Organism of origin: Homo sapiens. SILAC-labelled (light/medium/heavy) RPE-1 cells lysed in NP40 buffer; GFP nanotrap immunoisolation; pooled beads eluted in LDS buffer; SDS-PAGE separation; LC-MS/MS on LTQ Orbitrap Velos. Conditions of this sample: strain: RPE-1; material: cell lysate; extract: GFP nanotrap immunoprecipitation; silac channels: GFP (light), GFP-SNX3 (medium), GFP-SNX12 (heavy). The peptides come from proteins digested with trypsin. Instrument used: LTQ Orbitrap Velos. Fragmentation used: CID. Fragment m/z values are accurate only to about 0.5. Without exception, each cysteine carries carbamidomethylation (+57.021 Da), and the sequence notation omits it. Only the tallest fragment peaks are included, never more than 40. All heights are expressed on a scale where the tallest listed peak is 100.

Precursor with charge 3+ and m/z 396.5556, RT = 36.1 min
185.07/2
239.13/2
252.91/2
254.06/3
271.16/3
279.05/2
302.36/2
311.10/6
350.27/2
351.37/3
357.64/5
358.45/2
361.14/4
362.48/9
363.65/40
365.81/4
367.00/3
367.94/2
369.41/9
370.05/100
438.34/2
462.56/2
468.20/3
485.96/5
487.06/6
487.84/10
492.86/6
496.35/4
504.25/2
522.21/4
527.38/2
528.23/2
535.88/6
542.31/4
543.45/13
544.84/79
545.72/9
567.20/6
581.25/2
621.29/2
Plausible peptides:
1) VPQIEVETHK(+8.01) - 95%
PTMs: a heavy SILAC label on K10
Molecular formula: C46[13C]6H86N12[15N]2O17
Error: +1.0 ppm
Matched intensity: 37%
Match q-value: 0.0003
Protein: Cytoplasmic dynein 1 heavy chain 1 (DYNC1H1, Q14204)
Protein positions: 2552-2561
Protein's organism: Homo sapiens
Observed mass: 1186.645 Da
Peak labels:
y9 2+: 544.84
y9 3+: 363.65
b5: 567.20
y8 2+: 496.35
y4: 522.21
b4: 438.34
y4-H2O: 504.25